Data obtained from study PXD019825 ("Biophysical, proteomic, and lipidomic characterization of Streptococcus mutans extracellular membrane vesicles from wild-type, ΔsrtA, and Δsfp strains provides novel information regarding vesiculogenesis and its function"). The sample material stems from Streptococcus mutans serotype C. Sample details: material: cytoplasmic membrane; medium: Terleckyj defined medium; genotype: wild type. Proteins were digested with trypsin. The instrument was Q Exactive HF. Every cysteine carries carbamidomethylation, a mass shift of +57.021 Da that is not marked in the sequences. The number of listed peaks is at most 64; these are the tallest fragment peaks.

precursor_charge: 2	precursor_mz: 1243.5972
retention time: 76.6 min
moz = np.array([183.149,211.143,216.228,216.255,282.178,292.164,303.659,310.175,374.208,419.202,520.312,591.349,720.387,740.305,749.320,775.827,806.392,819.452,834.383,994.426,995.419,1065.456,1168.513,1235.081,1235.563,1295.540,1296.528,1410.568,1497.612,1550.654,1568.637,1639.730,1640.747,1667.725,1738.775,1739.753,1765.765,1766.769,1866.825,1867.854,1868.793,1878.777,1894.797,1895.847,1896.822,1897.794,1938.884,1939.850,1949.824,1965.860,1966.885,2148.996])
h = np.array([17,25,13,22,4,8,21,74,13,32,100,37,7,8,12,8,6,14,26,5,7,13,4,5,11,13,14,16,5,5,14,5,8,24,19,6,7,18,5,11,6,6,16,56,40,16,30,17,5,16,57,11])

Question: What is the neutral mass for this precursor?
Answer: M = (m/z − 1.00728) × 2 = 2485.180 Da.

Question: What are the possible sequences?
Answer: RFDNGMICATEN(+0.98)SAVVEAPIYK (prob. 85%)

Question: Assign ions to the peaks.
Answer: 183.149 (internal PI-28), 211.143 (internal PI), 292.164 (y2-18), 310.175 (y2), 374.208 (internal PIY), 419.202 (b3), 520.312 (y4), 591.349 (y5), 720.387 (y6), 740.305 (b13-18^2), 749.320 (b13^2), 775.827 (b14-18^2), 806.392 (a7), 819.452 (y7), 834.383 (b7), 994.426 (b8), 1065.456 (b9), 1235.081 (prec-17^2), 1295.540 (b11), 1410.568 (b12), 1497.612 (b13), 1550.654 (b14-18), 1568.637 (b14), 1667.725 (b15), 1738.775 (a16), 1766.769 (b16), 1878.777 (b17-17), 1895.847 (b17), 1949.824 (b18-17), 1966.885 (b18)

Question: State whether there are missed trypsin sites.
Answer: Missed cleavage count: 1; located after R1.